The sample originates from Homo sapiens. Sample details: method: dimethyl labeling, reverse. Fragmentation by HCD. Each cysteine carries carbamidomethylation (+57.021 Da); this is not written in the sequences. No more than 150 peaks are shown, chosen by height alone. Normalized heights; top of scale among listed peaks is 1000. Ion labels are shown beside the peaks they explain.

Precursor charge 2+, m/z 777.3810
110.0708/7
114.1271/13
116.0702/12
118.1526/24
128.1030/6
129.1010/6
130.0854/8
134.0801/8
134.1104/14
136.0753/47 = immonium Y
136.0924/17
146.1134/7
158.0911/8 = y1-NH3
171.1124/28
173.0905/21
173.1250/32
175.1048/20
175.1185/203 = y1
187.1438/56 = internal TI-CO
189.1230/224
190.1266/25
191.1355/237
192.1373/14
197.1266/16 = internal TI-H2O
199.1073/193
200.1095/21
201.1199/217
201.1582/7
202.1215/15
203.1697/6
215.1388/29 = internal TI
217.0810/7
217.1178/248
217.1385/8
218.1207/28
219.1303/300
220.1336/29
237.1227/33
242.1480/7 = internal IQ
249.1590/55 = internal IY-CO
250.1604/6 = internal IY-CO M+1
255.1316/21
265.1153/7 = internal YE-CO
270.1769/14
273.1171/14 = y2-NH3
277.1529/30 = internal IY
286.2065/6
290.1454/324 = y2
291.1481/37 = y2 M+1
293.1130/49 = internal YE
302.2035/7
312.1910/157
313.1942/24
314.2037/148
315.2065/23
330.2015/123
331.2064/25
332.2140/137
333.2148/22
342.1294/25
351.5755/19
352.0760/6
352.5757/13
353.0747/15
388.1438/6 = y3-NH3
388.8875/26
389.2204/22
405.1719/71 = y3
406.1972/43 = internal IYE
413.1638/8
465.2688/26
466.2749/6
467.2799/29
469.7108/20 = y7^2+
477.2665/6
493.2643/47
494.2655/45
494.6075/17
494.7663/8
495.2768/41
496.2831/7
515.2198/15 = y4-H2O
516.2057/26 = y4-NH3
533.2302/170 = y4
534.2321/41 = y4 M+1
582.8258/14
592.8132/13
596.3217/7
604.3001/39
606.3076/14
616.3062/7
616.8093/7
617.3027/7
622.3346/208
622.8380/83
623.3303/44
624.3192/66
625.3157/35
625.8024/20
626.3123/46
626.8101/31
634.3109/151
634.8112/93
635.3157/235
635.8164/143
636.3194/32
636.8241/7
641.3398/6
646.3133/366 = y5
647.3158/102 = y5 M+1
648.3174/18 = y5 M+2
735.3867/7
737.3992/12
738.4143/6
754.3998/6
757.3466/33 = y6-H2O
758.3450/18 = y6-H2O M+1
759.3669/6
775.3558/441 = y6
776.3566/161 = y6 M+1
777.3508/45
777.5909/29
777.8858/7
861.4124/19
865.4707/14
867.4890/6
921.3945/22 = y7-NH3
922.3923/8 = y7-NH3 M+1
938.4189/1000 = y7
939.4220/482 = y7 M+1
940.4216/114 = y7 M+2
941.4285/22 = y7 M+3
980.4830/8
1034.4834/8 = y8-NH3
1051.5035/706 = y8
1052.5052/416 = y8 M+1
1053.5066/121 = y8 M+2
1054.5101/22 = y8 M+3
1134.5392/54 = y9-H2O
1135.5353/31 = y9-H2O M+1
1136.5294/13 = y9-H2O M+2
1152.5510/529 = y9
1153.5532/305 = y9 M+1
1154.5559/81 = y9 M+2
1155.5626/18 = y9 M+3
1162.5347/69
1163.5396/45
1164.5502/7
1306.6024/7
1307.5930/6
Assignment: (carb)-QKTTIYEIQDDR selected as M+1, likely; (carb)-Q(deam)KTTIYEIQDDR, long shot
Source protein: Gamma-interferon-inducible protein 16 (IFI16, Q16666)
Taxon: Homo sapiens